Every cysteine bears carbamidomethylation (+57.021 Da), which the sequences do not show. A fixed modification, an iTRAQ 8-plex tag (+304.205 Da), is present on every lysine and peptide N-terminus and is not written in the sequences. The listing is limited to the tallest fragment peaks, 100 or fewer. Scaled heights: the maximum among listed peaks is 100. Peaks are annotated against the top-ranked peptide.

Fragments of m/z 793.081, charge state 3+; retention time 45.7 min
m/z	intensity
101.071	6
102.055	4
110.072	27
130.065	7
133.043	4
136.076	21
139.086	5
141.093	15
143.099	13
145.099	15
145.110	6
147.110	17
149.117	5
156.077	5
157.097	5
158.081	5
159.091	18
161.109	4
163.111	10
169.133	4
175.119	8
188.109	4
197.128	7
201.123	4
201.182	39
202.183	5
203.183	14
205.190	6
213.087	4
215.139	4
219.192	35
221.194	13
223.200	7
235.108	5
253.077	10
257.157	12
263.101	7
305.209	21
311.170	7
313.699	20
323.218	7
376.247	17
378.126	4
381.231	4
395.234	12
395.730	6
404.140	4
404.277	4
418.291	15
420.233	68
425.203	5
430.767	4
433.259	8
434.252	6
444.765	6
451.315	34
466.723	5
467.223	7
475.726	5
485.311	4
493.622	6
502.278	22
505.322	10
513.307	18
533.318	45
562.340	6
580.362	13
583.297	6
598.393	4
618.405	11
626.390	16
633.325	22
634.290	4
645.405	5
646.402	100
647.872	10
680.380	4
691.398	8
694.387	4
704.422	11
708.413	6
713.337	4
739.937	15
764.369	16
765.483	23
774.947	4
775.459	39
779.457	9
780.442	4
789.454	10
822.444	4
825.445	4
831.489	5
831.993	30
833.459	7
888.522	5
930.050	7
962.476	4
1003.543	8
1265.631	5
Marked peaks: y1 451.315, y2 580.362, y3 708.413, y4 779.457, b1 376.247, b2 513.307, b2 2+ 257.157, b3 626.390, b3 2+ 313.699, b4 789.454, b4 2+ 395.234, b5 888.522, b5 2+ 444.765, b6 1003.543, b6 2+ 502.278, b8 1265.631, b8 2+ 633.325, b10 2+ 764.369, y2-H2O 562.340, y3-NH3 691.398, y4-H2O 2+ 381.231, y5-NH3 833.459, a2 485.311, a3 598.393, int DFD 378.126, Q immonium 101.071, E immonium 102.055, H immonium 110.072, Y immonium 136.076, whole tag 305.209
Match: AHLYVDFDFDAAQEK (99%)
Chemical formula: C95[13C]14H161N25[15N]2O32 | Monoisotopic mass: 2376.2211 Da | Cleavages seen: 12 of 14 | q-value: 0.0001 | Protein: Eukaryotic translation initiation factor 3 subunit E (C7M84_023789, A0A423U309) | Protein's organism: Penaeus vannamei | Observed mass: 2376.221 Da | Specificity: one end was not made by the enzyme | Stretches of unproven order: F7-D8, F9-D10

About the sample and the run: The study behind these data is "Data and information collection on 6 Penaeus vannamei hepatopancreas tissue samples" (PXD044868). The material is from Penaeus vannamei. Digestion enzyme: trypsin. Instrument of acquisition: Q Exactive HF.